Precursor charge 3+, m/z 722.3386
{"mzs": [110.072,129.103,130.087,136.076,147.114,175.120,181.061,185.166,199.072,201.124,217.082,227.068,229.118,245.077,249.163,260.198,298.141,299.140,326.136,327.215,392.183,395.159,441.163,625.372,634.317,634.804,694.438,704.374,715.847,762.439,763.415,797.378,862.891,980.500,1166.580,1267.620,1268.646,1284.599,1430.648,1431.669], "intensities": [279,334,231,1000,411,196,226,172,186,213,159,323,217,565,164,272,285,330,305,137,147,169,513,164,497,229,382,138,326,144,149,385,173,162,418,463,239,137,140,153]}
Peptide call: EDVDLYYTGEMSHHEVLK (prob. 99%)
PTMs: none
Theoretical neutral mass: 2163.9783 Da
Precursor error: +7.2 ppm
Share of listed intensity explained: 69%
Backbone bonds with an ion: 10 of 17
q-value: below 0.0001
Source protein: NGG1-interacting factor 3 (NIF3, P53081)
Protein positions: 222-239
Neutral mass: 2163.994 Da
Residues whose order the peaks leave open: E1-D2, V3-L5, G9-E10, M11-S12, H14-V16
Annotation: 110.072 is imm H, 129.103 is y_1-H2O, 130.087 is y_1-NH3, 136.076 is imm Y, 147.114 is y_1, 201.124 is DL-CO internal, 217.082 is a_2, 227.068 is b_2-H2O, 229.118 is DL internal, 245.077 is b_2, 260.198 is y_2, 326.136 is b_3-H2O, 392.183 is DLY internal, 441.163 is b_4-H2O, 625.372 is y_5, 634.317 is y_11++, 715.847 is y_12++, 762.439 is y_6, 797.378 is y_13++, 980.500 is y_8, 1166.580 is y_10, 1267.620 is y_11, 1430.648 is y_12

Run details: This one is from Saccharomyces cerevisiae. Sample details: material: mitochondria; genotype: wild type; method: Orbitrap Exploris 480, DDA positive mode. enzyme=trypsin. Peptide fragmentation: HCD.